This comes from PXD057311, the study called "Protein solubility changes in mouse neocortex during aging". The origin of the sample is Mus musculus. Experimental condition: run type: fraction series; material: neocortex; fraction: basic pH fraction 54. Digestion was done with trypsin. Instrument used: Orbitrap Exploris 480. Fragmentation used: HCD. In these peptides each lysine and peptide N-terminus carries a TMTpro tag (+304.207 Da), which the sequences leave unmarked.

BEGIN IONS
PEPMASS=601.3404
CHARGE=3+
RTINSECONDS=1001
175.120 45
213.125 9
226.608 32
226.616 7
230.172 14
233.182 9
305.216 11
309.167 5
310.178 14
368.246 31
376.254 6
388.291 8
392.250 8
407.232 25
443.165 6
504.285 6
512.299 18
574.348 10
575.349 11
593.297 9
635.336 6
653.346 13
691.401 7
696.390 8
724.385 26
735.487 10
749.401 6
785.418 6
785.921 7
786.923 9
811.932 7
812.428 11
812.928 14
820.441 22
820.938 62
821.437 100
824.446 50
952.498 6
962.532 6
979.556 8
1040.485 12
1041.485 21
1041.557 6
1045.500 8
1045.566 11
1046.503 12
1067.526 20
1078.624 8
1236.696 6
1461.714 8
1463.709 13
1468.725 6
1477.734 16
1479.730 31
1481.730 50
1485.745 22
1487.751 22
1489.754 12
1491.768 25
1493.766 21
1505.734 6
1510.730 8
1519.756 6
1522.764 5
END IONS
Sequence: SSSSAVEDQKR
Conf.: firm
PTMs: only the fixed ones | Calculated mass: 1800.9827 Da | Error: +9.2 ppm | Bonds covered: 8 of 10 | Protein: Protein bassoon (Bsn, O88737) | Protein positions: 765-775 | Organism: Mus musculus | Precursor neutral mass: 1800.999 Da | Order not fixed by the main ion series: Q9-K10
Fragment ions: y1 175.120; y3 735.487; y3²⁺ 368.246; y5 979.556; y6 1078.624; y8 1236.696; b1 392.250; b4 653.346; b5 724.385; b7 952.498; b8 1067.526; y5-NH3 962.532; b4-H2O 635.336; a5 696.390; intact tag 305.216